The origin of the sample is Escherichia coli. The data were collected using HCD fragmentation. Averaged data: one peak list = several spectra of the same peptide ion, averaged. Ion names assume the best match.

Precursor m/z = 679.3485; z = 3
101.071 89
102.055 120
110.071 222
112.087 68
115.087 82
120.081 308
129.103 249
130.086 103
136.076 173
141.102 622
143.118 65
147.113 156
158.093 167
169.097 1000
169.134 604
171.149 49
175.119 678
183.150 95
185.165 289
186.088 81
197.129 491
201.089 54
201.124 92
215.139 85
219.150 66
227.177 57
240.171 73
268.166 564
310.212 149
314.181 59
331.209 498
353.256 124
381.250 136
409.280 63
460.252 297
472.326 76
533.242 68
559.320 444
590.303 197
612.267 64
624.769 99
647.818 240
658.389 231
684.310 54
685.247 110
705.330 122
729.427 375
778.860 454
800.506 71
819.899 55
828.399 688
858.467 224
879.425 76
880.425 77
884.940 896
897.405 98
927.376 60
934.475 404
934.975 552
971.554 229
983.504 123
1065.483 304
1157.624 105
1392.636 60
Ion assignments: y1 +R at 175.119; y3 +GV at 331.209; y4 +E at 460.252; y5 +V at 559.320; y6 +V at 658.389; y7 +A at 729.427; y8 +E at 858.467; y9 +I at 971.554; y11 +AD at 1157.624; y12++ +D[+21.9819] at 647.818; y13++ +D at 705.330; y14++ +F at 778.860; y15++ +V at 828.399; y16++ +I at 884.940; y16+++ at 590.303; y17++ +V at 934.475; b2 +AP at 169.097; b3 +V at 268.166; b4 +I at 381.250; b8 at 879.425; b10 +AD at 1065.483; y1-NH3 at 158.093; y3-NH3 at 314.181; y13-NH3 at 1392.636; a2 at 141.102; a3 at 240.171; a4 at 353.256; internal PV-CO at 169.134; internal PV at 197.129; internal EA at 201.089; internal PVI at 310.212; internal PVIV at 409.280; immonium E at 102.055; immonium R-NH3 at 112.087; immonium F at 120.081; b8 13C at 880.425; y17++ 13C at 934.975
Proposed peptide: APVIVFDDADIEAVVEGVR with a sodium ion in place of a proton (+21.982 Da); the site is not settled 99%
Source protein: Gamma-aminobutyraldehyde dehydrogenase (patD, P77674)